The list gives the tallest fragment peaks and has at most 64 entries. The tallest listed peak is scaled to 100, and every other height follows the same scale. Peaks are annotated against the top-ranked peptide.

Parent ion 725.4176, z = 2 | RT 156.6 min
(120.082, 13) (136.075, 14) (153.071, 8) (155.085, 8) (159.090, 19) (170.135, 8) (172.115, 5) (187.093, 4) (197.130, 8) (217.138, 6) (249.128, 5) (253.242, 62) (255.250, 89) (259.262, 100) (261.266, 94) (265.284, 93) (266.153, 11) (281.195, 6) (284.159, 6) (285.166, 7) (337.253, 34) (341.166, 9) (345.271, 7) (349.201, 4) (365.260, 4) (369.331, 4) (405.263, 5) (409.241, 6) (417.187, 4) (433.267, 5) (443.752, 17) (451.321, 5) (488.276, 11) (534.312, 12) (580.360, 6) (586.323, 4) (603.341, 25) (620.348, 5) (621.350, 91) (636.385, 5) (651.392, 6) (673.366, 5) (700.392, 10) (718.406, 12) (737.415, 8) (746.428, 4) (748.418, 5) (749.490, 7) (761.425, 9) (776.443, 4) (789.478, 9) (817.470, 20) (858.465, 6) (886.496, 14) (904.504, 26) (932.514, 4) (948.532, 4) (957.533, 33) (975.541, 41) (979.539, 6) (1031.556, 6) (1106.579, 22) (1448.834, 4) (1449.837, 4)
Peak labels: internal SPV 284.159, b1 433.267, b2 534.312, b3-H2O 603.341, b3 621.350, b4-H2O 700.392, b4 718.406, a5 789.478, b5 817.470, b6-H2O 886.496, b6 904.504, b7-H2O 957.533, b7 975.541, b8 1106.579
Proposed peptide: (+304.21)-QTSPVSAMLVL, 0.99
Mods: a TMTpro tag on the N-terminus
Mass error: -1.9 ppm
Backbone bonds with an ion: 8 of 10
Protein: EGF-containing fibulin-like extracellular matrix protein 1 (Efemp1, A0A9J7EZM5)
Measured neutral mass: 1448.821 Da
Stretches of unproven order: L9-L11

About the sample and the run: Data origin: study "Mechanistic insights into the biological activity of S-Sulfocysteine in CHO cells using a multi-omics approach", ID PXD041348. Organism(s): Cricetulus griseus. Recorded for this sample: run type: fraction series; strain: CHO-K1 GS; material: cells; extract: tryptic peptides, high pH reversed-phase fraction; fraction: fraction 3. Protease for the digest: trypsin. Which instrument? timsTOF Pro.